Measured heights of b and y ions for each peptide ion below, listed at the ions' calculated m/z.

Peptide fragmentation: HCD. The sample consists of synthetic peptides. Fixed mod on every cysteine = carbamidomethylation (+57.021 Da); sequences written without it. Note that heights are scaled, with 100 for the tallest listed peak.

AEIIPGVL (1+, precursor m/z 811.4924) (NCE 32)
201.087 30 b_2
231.170 10 y_2
288.192 4 y_3
314.171 56 b_3
385.245 100 y_4
427.255 4 b_4
498.329 6 y_5
581.329 1 b_6
680.398 2 b_7

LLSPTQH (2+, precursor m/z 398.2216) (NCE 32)
156.077 100 y_1
227.175 57 b_2
241.622 35 y_4++
284.135 25 y_2
314.207 5 b_3
385.183 37 y_3
482.236 71 y_4
569.268 97 y_5
682.352 12 y_6

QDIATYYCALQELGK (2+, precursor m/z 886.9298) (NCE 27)
147.113 4 y_1
204.134 30 y_2
244.093 54 b_2
317.218 16 y_3
357.177 57 b_3
428.214 21 b_4
446.261 19 y_4
529.262 11 b_5
541.271 1 y_9++
574.320 19 y_5
622.803 1 y_10++
687.404 14 y_6
692.325 6 b_6
708.845 1 y_12++
758.441 22 y_7
765.387 1 y_13++
855.388 6 b_7
918.471 56 y_8
1015.419 2 b_8
1081.535 100 y_9
1086.456 3 b_9
1199.540 2 b_10
1244.598 71 y_10
1327.599 3 b_11
1345.646 73 y_11
1416.683 59 y_12
1456.641 1 b_12
1529.767 14 y_13

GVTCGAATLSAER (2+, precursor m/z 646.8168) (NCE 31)
157.097 16 b_2
175.119 16 y_1
258.145 12 b_3
304.162 3 y_2
375.199 9 y_3
418.175 3 b_4
462.231 25 y_4
475.197 1 b_5
518.248 16 y_10++
546.234 3 b_6
568.772 9 y_11++
575.315 22 y_5
617.271 2 b_7
676.362 42 y_6
747.400 59 y_7
818.437 27 y_8
875.458 100 y_9
1035.489 37 y_10
1118.515 2 b_12
1136.536 18 y_11

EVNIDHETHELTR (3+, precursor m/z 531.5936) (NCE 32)
175.119 9 y_1
229.118 11 b_2
276.167 6 y_2
328.180 12 y_5++
343.161 10 b_3
378.704 11 y_6++
389.251 21 y_3
443.225 5 y_7++
511.754 67 y_8++
518.293 36 y_4
538.244 2 b_9++
569.268 94 y_9++
625.810 35 y_10++
655.352 19 y_5
682.831 100 y_11++
732.365 9 y_12++
756.400 31 y_6
885.442 28 y_7
1022.501 8 y_8
1137.528 11 y_9

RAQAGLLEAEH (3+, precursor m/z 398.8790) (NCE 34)
156.077 100 y_1
178.606 6 b_3++
214.124 5 b_4++
228.146 6 b_2
242.635 3 b_5++
285.119 12 y_2
299.645 1 y_5++
356.156 17 y_3
356.204 27 b_3
427.241 11 b_4
484.263 74 b_5
485.199 17 y_4
597.347 34 b_6
598.283 10 y_5
710.431 2 b_7

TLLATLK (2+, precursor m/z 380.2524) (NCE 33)
147.113 49 y_1
215.139 46 b_2
260.197 44 y_2
328.223 2 b_3
361.245 34 y_3
399.260 6 b_4
432.282 45 y_4
545.366 100 y_5
658.450 13 y_6